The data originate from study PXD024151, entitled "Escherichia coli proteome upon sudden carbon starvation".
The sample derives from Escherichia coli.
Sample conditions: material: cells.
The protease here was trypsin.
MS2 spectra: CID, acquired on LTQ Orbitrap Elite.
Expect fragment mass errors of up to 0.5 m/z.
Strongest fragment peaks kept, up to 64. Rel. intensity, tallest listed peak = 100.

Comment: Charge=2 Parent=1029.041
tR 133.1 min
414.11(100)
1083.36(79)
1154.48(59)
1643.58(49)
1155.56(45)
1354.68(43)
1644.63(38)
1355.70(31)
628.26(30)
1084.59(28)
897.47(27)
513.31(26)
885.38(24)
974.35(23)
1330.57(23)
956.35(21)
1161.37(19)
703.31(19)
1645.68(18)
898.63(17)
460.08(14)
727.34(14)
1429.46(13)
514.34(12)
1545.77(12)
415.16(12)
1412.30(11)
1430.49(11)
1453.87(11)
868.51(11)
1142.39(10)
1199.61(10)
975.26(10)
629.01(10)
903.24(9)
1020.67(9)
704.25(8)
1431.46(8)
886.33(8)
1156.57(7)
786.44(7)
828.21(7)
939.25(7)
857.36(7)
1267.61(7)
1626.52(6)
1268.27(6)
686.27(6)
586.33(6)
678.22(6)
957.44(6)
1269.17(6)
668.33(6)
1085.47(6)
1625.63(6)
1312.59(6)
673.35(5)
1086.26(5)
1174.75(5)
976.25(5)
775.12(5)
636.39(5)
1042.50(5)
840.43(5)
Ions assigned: 414.11 (y4) | 513.31 (y5) | 628.26 (y6) | 727.34 (y7) | 840.43 (y8) | 897.47 (y9) | 1083.36 (y11) | 1154.48 (y12) | 1267.61 (y13) | 1354.68 (y14) | 1453.87 (y15) | 703.31 (b7) | 903.24 (b9) | 974.35 (b10) | 1330.57 (b14) | 1429.46 (b15) | 1643.58 (b17) | 686.27 (b7-NH3) | 885.38 (b9-H2O) | 956.35 (b10-H2O) | 1142.39 (b12-H2O) | 1199.61 (b13-H2O) | 1312.59 (b14-H2O) | 1625.63 (b17-H2O) | 415.16 (y4 M+1) | 514.34 (y5 M+1) | 704.25 (b7 M+1) | 886.33 (b9-H2O M+1) | 898.63 (y9 M+1) | 957.44 (b10-H2O M+1) | 975.26 (b10 M+1) | 1155.56 (y12 M+1) | 1355.70 (y14 M+1) | 1430.49 (b15 M+1) | 1644.63 (b17 M+1)
Suggested sequence: GADSC[Carbamidomethyl]LVSIAGEGLVDVPAVK [0.99]
Elemental formula: C88H149N23O31S | Bonds covered: 11 of 20 | Protein match: 2-dehydro-3-deoxygluconokinase (kdgK, P37647) | Location: 230-250 | Protein's organism: Escherichia coli | Measured neutral mass: 2056.067 Da